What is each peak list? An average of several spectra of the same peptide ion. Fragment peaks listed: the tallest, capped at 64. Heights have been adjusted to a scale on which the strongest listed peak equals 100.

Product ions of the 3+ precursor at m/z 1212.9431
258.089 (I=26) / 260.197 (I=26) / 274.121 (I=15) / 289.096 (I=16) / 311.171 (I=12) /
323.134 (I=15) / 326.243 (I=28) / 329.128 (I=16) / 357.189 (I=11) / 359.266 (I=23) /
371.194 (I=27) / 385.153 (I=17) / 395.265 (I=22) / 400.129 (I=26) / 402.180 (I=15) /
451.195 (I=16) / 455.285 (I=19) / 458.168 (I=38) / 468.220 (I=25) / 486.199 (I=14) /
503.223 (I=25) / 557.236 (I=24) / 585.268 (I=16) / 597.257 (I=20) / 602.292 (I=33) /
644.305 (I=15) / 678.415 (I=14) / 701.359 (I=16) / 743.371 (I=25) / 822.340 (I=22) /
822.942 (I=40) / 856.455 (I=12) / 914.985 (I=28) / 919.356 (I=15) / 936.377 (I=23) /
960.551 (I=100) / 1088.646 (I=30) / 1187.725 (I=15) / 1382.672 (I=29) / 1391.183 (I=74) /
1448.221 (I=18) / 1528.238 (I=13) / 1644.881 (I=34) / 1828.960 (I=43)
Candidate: IVLEQC[Carbamidomethyl]LPNQQENQNPSPC[Carbamidomethyl]AEVKPNAGYVVLK
Chance of being right: 0.90
PTMs: carbamidomethylation on C6 and carbamidomethylation on C19; Elemental formula: C157H254N44O51S2; Theoretical neutral mass: 3635.8076 Da; Matched intensity: 76%; Bond coverage: 12 of 31; Order not shown by the fragments: I1-L3, Q5-C6, P8-N15, P16-S17, P18-E21, P24-A26, G27-V29, L31-K32
Peak assignments: 260.197 = y2; 359.266 = y3; 678.415 = y6; 960.551 = y9; 1088.646 = y10; 1187.725 = y11; 1644.881 = y15; 822.942 = y15 2+; 1828.960 = y17; 914.985 = y17 2+; 1391.183 = y25 2+; 326.243 = b3; 455.285 = b4; 743.371 = b6; 856.455 = b7; 1382.672 = y25-NH3 2+; 258.089 = internal-PC[Carbamidomethyl]; 274.121 = internal-C[Carbamidomethyl]L; 289.096 = internal-QC[Carbamidomethyl]; 329.128 = internal-PC[Carbamidomethyl]A; 371.194 = internal-LEQ; 402.180 = internal-QC[Carbamidomethyl]L; 458.168 = internal-PC[Carbamidomethyl]AE; 468.220 = internal-PNQQ; 486.199 = internal-ENQN; 503.223 = internal-PNAGY; 557.236 = internal-PC[Carbamidomethyl]AEV; 597.257 = internal-PNQQE; 602.292 = internal-PNAGYV

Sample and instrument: In terms of species, the sample is from Escherichia coli. Fragmentation type: HCD.